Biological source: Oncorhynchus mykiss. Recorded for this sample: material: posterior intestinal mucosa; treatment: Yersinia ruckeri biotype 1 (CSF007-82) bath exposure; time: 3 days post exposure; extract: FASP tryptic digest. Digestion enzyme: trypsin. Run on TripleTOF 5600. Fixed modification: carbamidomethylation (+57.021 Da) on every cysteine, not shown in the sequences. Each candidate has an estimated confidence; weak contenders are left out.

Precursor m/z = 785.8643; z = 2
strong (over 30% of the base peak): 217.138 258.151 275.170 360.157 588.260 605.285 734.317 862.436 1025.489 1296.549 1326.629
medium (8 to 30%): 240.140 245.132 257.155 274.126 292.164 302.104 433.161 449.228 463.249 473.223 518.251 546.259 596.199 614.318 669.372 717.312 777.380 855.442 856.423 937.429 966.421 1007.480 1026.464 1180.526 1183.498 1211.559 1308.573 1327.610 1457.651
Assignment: IMDWYKENTDQK 99%
Mods: none; Calculated monoisotopic mass: 1569.7133 Da; Precursor error: +0.4 ppm; Intensity explained: 59%; Cleavages seen: 8 of 11; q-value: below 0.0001; Order not fixed by the main ion series: N8-D10, Q11-K12
What each peak is: y8 (1025.49), a2 (217.14), b3 (360.16), y7 (862.44), y6 (734.32), b10 (1296.55), y2 (275.17), y5 (605.29), y5-NH3 (588.26), y8-H2O (1007.48), y11 (1457.65), internal YK (292.16), y6-NH3 (717.31), y9 (1211.56), b7 (966.42), b2 (245.13), y10-H2O (1308.57)